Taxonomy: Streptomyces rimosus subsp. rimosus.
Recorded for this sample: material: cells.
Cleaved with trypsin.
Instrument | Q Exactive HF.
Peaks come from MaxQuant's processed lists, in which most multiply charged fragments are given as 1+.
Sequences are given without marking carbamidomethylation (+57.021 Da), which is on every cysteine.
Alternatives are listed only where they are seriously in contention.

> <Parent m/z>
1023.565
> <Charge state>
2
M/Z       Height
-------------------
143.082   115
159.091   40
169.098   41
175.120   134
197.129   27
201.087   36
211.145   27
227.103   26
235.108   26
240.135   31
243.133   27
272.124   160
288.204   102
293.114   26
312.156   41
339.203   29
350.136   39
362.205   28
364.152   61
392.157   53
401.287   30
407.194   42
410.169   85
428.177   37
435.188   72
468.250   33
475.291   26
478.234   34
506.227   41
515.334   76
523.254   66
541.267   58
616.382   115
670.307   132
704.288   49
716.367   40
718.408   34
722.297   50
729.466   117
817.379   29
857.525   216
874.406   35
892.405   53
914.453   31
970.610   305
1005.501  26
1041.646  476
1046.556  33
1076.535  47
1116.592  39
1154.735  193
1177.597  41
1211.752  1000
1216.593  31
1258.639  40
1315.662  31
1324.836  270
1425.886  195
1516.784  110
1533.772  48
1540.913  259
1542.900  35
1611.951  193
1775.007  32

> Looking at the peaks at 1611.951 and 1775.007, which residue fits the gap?
The gap is 163.056, which matches tyrosine (Y), residue mass 163.063.

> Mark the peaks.
m/z 143.082: b2
m/z 175.120: y1
m/z 201.087: internal AE
m/z 235.108: internal YA
m/z 272.124: b3
m/z 288.204: y2
m/z 293.114: internal EY
m/z 350.136: internal YAD
m/z 364.152: internal AEY
m/z 401.287: y3
m/z 407.194: a4
m/z 435.188: b4
m/z 478.234: a5
m/z 506.227: b5
m/z 515.334: y4
m/z 616.382: y5
m/z 704.288: b7-H2O
m/z 722.297: b7
m/z 729.466: y6
m/z 817.379: b8-H2O
m/z 857.525: y7
m/z 874.406: b9-H2O
m/z 892.405: b9
m/z 970.610: y8
m/z 1005.501: b10
m/z 1041.646: y9
m/z 1076.535: b11
m/z 1154.735: y10
m/z 1211.752: y11
m/z 1324.836: y12
m/z 1425.886: y13
m/z 1540.913: y14
m/z 1611.951: y15
m/z 1775.007: y16

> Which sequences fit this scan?
AAEYADTLGLALQLTNILR
Chance of being right: 0.99
Other possibilities: none

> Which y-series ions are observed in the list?
y1, y2, y3, y4, y5, y6, y7, y8, y9, y10, y11, y12, y13, y14, y15 and y16.